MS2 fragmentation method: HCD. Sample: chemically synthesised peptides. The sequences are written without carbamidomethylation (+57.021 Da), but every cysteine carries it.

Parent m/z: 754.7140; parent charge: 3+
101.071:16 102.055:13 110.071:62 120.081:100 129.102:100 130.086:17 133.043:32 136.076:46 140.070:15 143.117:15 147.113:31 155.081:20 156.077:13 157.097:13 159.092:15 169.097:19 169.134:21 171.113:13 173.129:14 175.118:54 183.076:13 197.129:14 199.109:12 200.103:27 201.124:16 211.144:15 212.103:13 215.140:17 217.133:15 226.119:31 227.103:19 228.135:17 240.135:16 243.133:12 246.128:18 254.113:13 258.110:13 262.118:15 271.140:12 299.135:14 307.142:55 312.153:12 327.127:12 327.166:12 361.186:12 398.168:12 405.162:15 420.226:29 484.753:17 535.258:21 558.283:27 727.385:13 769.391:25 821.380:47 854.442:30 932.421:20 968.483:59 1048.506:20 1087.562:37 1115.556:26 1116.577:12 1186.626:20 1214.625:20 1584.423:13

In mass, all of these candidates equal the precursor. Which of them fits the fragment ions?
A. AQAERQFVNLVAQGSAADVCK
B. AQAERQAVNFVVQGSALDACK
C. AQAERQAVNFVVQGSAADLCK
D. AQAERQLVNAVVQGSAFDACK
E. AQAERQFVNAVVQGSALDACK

Result: C, AQAERQAVNFVVQGSAADLCK.

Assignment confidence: 0.99
Ions assigned:
ion	m/z
immonium Q	101.071
immonium E	102.055
immonium F	120.081
y1-H2O	129.102
y1-NH3	130.086
immonium C(cam)	133.043
y1	147.113
b2-NH3	183.076
b2	200.103
b3-NH3	254.113
int. AAD	258.110
b3	271.140
y2	307.142
int. VNF	361.186
y3	420.226
b9^2	484.753
y4	535.258
b10^2	558.283
y8	821.380
b8	854.442
y9-NH3	932.421
b9	968.483
y10	1048.506
a10	1087.562
b10	1115.556
a11	1186.626
b11	1214.625